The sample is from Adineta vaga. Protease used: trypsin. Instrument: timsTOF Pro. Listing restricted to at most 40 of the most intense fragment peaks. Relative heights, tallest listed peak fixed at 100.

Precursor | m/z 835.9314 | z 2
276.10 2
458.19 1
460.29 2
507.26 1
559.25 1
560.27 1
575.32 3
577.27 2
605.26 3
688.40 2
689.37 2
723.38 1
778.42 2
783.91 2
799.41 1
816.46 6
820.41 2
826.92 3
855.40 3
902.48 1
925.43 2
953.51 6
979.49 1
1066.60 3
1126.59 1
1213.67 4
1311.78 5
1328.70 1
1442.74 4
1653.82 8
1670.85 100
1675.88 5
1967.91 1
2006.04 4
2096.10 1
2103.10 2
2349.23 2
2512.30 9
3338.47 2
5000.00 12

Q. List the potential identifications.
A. DINDFLHQLDATLR (confidence 99%)

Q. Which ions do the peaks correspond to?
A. b4 458.19; y4 460.29; y5 575.32; a5 577.27; b5 605.26; y6 688.40; y13(2+) 778.42; y7 816.46; parent-H2O(2+) 826.92; b7 855.40; y8 953.51; y9 1066.60; y10 1213.67; y11 1328.70; y12 1442.74; parent 1670.85

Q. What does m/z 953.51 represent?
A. At m/z 953.51 the ion is y8, which denotes the last 8 residues (HQLDATLR), charge 1+.

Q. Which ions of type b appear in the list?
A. b4, b5 and b7.